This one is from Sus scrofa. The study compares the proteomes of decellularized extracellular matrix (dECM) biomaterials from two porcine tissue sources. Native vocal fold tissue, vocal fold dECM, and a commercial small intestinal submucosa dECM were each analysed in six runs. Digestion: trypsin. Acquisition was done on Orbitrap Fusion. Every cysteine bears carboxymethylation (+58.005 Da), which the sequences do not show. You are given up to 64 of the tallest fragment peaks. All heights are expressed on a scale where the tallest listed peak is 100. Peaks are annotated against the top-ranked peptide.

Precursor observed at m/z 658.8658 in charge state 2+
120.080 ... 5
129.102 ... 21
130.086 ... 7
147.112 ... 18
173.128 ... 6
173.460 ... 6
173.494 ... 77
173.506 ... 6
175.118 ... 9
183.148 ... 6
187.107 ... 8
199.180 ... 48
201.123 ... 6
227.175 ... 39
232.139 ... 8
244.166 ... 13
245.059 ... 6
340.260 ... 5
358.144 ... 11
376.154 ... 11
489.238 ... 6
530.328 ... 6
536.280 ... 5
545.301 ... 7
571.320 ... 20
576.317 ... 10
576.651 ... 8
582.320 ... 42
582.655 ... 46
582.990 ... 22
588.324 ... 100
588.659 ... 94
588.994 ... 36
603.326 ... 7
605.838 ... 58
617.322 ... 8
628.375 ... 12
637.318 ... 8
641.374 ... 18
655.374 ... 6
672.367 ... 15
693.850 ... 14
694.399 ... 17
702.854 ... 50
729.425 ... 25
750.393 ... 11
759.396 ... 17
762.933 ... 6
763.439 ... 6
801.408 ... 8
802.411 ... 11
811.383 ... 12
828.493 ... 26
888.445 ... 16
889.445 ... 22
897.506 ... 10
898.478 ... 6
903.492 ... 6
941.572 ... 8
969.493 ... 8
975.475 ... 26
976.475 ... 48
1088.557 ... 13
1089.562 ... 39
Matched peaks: 175.118 is y1 +R; 628.375 is y5; 729.425 is y6 +T; 828.493 is y7 +V; 941.572 is y8 +L; 376.154 is b3 +CTL; 489.238 is b4 +L; 245.059 is b2-H2O; 358.144 is b3-H2O
Match: CTLLVTPDLKR
Match probability: 90%
Formula: C57H101N15O18S
Share of listed intensity explained: 9%
Likely also present: LLLSSETPIEGR (2+, m/z 657.87): 227.175 is b2; 232.139 is y2; 340.260 is b3; 571.320 is y5; 672.367 is y6; 801.408 is y7; 888.445 is y8; 975.475 is y9; 1088.557 is y10